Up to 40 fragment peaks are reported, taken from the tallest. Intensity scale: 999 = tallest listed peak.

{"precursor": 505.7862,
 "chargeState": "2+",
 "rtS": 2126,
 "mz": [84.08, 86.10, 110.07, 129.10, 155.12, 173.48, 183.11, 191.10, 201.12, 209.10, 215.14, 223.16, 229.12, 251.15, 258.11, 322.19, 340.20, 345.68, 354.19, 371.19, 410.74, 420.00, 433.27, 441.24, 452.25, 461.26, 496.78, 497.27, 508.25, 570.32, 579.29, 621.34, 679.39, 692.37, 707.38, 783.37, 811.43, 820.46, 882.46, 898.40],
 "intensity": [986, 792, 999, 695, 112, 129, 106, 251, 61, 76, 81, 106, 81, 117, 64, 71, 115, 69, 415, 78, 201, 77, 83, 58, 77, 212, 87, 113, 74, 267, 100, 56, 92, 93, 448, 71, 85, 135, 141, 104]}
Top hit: KAADLAHITA
Confidence in the match: 0.99
PTMs: none; Chemical formula: C44H75N13O14; Backbone bonds with an ion: 6 of 9; Protein match: DNA replication factor Cdt1 (CDT1, Q9H211); Residues: 525-534; Species: Homo sapiens
Labelled peaks:
84.08 → imm. K-NH3
86.10 → imm. L/I
110.07 → imm. H
183.11 → b2-NH3
191.10 → y2
201.12 → DL-CO internal
209.10 → AH internal
215.14 → IT internal
223.16 → HI-CO internal
229.12 → DL internal
251.15 → HI internal
258.11 → AAD internal
322.19 → LAH internal
345.68 → b7-NH3++
354.19 → b7++
371.19 → AADL internal
410.74 → b8++
441.24 → y4
452.25 → b9-H2O++
461.26 → b9++
496.78 → parent-H2O++
497.27 → parent-NH3++
570.32 → b6
679.39 → a7
707.38 → b7
811.43 → y8
820.46 → b8
882.46 → y9

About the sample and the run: Species sampled: Homo sapiens. Peptides analyzed as is, no protease digest. Fragmentation was carried out by HCD, with Orbitrap Fusion as the instrument.